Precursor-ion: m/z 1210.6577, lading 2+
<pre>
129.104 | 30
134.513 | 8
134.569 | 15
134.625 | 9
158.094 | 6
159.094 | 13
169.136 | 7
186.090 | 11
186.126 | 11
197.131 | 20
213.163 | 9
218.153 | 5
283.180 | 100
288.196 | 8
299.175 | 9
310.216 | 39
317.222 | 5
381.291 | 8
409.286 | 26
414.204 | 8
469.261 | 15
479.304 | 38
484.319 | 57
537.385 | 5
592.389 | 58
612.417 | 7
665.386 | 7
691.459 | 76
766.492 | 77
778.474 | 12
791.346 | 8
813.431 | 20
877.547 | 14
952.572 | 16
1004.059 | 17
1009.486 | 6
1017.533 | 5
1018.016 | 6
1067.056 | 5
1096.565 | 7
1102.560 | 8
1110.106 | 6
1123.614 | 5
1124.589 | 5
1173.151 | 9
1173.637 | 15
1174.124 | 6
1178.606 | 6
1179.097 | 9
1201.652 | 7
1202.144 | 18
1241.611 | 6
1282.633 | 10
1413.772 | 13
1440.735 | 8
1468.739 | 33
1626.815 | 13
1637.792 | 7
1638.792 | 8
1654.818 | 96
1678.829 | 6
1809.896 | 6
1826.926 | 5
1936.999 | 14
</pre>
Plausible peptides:
* NAIDVGSRPWGESVWPGKPVLVG - confident
Mods: none; Chemical formula: C111H170N30O31; Monoisotopic mass: 2419.2648 Da; Bond coverage: 14 of 22; Protein: NAD(P)H-dependent oxidoreductase (RAK27_02740, A0AAW9JMD9); Species: Carnobacterium maltaromaticum; Neutral mass: 2419.301 Da; Stretches of unproven order: N1-A2, V5-R8, P9-W10, G11-E12, S13-V14, P16-G17
Fragment annotation:
158.094 a2
159.094 immonium W
169.136 int PV-28
186.090 b2
186.126 int GK
197.131 int PV
213.163 int VL
283.180 int PGK
288.196 y3
299.175 b3
310.216 int PVL
409.286 int PVLV
414.204 b4
469.261 int WPGK
479.304 int PGKPV
484.319 y5
592.389 int PGKPVL
612.417 y6
766.492 y8
813.431 b8
952.572 y9
1004.059 y19^2
1017.533 b19^2
1067.056 b20^2
1096.565 b10
1123.614 b21^2
1173.151 b22^2
1201.652 precursor-18^2
1202.144 precursor-17^2
1282.633 b12
1440.735 a14
1468.739 b14
1626.815 a15
1637.792 b15-17
1638.792 b15-17 13C
1654.818 b15
1936.999 b18

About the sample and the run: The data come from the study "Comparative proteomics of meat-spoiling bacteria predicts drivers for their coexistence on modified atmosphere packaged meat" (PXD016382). Five meat-spoiling bacteria (Brochothrix thermosphacta and four lactic acid bacteria of the genera Carnobacterium and Leuconostoc) were grown in a meat simulation medium under constant aeration with air, 100% N2, 30% CO2/70% O2 or 30% CO2/70% N2. The study asks how oxygen and carbon dioxide reshape each species' proteome, using label-free quantitative proteomics of exponential-phase cells from triplicate cultures. Recorded for this sample: material: bacterial cells; medium: meat simulation medium; time: exponential growth phase. The proteins had been digested by trypsin. The fragmentation method was HCD, and the measurements were made on Q Exactive HF-X.